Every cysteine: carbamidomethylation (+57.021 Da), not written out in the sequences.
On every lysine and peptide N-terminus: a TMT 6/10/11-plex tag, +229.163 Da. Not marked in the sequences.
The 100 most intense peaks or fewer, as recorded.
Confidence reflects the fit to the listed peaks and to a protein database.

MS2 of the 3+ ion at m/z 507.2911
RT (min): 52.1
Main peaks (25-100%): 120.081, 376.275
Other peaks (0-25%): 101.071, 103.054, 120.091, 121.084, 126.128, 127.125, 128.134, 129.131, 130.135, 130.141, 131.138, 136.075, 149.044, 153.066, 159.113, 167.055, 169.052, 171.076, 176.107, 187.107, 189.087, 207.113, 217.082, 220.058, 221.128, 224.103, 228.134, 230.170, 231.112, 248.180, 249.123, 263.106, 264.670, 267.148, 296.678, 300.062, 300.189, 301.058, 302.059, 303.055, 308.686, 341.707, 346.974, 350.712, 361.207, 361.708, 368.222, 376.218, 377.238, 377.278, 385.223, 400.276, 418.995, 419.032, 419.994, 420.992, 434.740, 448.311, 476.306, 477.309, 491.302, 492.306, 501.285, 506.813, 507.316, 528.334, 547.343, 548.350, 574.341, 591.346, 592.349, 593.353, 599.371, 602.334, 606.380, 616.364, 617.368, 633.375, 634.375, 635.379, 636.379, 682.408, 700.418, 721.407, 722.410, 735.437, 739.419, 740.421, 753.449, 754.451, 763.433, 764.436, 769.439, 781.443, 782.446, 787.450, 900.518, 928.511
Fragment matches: [(376.275, "y1+ +K"), (491.302, "y2+ +D"), (592.349, "y3+ +T"), (296.678, "y3++"), (739.419, "y4+ +F"), (377.238, "b1+ +F"), (476.306, "b2+ +V"), (547.343, "b3+ +A"), (634.375, "b4+ +S"), (781.443, "b5+ +F"), (928.511, "b6+ +F"), (574.341, "y3-H2O+"), (721.407, "y4-H2O+"), (361.207, "y4-H2O++"), (434.740, "y5-H2O++"), (616.364, "b4-H2O+"), (763.433, "b5-H2O+"), (448.311, "a2+"), (606.380, "a4+"), (753.449, "a5+"), (900.518, "a6+"), (501.285, "parent-H2O+++"), (189.087, "internal TD-CO"), (217.082, "internal TD"), (221.128, "internal FT-CO"), (231.112, "internal FT-H2O"), (249.123, "internal FT"), (120.081, "F immonium"), (230.170, "tag ion"), (126.128, "tag reporter"), (127.125, "tag reporter"), (128.134, "tag reporter"), (129.131, "tag reporter"), (130.135, "tag reporter"), (130.141, "tag reporter"), (131.138, "tag reporter"), (121.084, "F immonium isotope"), (361.708, "y4-H2O++ isotope"), (377.278, "y1+ isotope"), (477.309, "b2+ isotope"), (492.306, "y2+ isotope"), (548.350, "b3+ isotope"), (593.353, "y3+ isotope"), (617.368, "b4-H2O+ isotope"), (635.379, "b4+ isotope"), (636.379, "b4+ 2nd isotope"), (722.410, "y4-H2O+ isotope"), (740.421, "y4+ isotope"), (754.451, "a5+ isotope"), (764.436, "b5-H2O+ isotope"), (782.446, "b5+ isotope")]
Peptide candidates:
1) FVASFFTDK 99%
Elemental formula: C68[13C]8H112N12[15N]2O18
Explained intensity: 76%
Cleavages seen: 8 of 8
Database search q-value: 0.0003
Protein match: Universal stress protein (DQK91_04860, A0A6P1ZK66)
Protein positions: 21-29
Precursor neutral mass: 1518.851 Da
Order not fixed by the main ion series: none

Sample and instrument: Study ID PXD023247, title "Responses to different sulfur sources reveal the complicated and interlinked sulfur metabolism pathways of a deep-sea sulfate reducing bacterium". The material is from Oceanidesulfovibrio marinus. Experimental condition: run type: fraction series; strain: CS1; material: cells. Proteins were proteolysed with trypsin. Mass spectrometer Q Exactive Plus, fragmentation HCD.